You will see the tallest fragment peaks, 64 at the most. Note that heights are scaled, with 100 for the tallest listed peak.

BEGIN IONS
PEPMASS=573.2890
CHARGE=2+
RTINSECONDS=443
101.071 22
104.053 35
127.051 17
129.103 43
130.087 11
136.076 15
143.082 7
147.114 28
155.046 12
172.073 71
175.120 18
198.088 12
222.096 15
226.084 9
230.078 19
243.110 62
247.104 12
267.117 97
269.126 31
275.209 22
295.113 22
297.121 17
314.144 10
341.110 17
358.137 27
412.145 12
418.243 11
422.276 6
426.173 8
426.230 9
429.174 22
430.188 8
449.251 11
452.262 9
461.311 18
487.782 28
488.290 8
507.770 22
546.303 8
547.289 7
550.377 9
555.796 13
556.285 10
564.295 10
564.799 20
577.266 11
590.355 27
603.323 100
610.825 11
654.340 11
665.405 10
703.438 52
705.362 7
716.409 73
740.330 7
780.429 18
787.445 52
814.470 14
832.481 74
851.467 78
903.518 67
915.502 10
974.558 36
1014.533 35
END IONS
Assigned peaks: 104.053: imm M | 129.103: y1-H2O | 130.087: y1-NH3 | 136.076: imm Y | 147.114: y1 | 267.117: a2 | 275.209: y2 | 295.113: b2 | 422.276: y3 | 426.230: y7++ | 507.770: y8++ | 550.377: y4 | 665.405: y5 | 780.429: y6 | 851.467: y7 | 1014.533: y8
Likeliest peptide: MYADDKFKK, almost certain
PTMs: none
Elemental formula: C52H80N12O15S
Mass error: +4.2 ppm
Intensity explained: 29%
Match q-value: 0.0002
Protein match: Lactate utilization protein B (DEACI_1652, A0A8S0W7P8)

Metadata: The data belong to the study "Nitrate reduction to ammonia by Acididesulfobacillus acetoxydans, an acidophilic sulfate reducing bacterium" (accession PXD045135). Sample organism: Acididesulfobacillus acetoxydans. The proteins were cleaved with trypsin. Fragment spectra were generated by HCD and measured on Orbitrap Exploris 480.